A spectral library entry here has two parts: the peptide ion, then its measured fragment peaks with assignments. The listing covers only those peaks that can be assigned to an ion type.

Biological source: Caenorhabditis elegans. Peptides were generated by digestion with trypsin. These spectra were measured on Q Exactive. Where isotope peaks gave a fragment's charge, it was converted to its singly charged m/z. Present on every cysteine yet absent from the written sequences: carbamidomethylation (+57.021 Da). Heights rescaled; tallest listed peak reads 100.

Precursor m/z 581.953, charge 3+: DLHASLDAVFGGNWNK
```
* m/z:147.11 intensity:15 assignment:y1
* m/z:159.09 intensity:38 assignment:imm(W)
* m/z:261.15 intensity:9 assignment:y2
* m/z:366.18 intensity:15 assignment:b3
* m/z:411.70 intensity:7 assignment:y7 2+
* m/z:447.24 intensity:7 assignment:y3
* m/z:524.25 intensity:30 assignment:b5
* m/z:619.32 intensity:6 assignment:b6-H2O
* m/z:675.32 intensity:71 assignment:y6
* m/z:752.36 intensity:46 assignment:b7
* m/z:805.38 intensity:5 assignment:b8-H2O
* m/z:822.39 intensity:45 assignment:y7
* m/z:823.39 intensity:100 assignment:b8
```
P(correct): 0.99